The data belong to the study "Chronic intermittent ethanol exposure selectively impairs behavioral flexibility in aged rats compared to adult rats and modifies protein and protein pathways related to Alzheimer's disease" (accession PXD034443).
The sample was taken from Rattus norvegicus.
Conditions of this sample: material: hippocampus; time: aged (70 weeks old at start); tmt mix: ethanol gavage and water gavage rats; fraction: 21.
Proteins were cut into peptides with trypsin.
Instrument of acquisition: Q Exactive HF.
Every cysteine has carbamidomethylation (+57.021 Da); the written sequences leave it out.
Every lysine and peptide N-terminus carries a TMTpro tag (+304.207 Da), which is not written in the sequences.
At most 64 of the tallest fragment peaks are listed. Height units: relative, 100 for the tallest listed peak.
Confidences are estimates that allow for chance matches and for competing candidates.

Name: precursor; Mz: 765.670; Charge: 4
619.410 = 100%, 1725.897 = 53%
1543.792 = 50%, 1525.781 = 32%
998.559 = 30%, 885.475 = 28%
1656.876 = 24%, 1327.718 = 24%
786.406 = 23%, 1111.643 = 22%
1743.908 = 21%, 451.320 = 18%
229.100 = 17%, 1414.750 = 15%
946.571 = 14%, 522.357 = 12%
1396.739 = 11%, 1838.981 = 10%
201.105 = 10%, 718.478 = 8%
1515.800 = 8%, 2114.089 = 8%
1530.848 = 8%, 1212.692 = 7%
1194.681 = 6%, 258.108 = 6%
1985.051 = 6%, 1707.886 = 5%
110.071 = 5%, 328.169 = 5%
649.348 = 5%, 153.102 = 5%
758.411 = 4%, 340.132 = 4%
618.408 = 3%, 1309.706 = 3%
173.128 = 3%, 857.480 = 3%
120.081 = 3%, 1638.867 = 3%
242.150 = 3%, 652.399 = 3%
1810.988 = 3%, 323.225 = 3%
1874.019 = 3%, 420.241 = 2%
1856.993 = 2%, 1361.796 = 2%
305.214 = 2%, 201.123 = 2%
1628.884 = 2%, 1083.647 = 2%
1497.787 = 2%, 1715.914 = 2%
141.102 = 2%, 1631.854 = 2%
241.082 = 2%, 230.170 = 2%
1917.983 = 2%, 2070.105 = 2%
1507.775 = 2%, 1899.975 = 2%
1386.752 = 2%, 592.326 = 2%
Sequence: DATGHVLLTDSELSLQEPMVPAK - 0.99
Mods: only the fixed ones; Protein match: Liprin-alpha-4 (Ppfia4, Q91Z80); Location: 635-657; Neutral mass: 3058.651 Da; Stretches of unproven order: A2-T3, P18-M19
Peak identities: y1 451.320 | y2 522.357 | y3 619.410 | y4 718.478 | y6 946.571 | b1 420.241 | b3 592.326 | b4 649.348 | b5 786.406 | b6 885.475 | b7 998.559 | b8 1111.643 | b9 1212.692 | b10 1327.718 | b11 1414.750 | b12 1543.792 | b13 1656.876 | b14 1743.908 | b15 1856.993 | b16 1985.051 | b17 2114.089 | y10-NH3 1386.752 | y12-NH3 1628.884 | y13-NH3 1715.914 | b9-H2O 1194.681 | b10-H2O 1309.706 | b11-H2O 1396.739 | b12-H2O 1525.781 | b13-H2O 1638.867 | b14-H2O 1725.897 | b15-H2O 1838.981 | a5 758.411 | a6 857.480 | a8 1083.647 | a12 1515.800 | int LS-CO 173.128 | int PM-CO 201.105 | int LS 201.123 | int PM 229.100 | int LQ 242.150 | int QE 258.108 | int PMV 328.169 | H immonium 110.071 | tag ion 305.214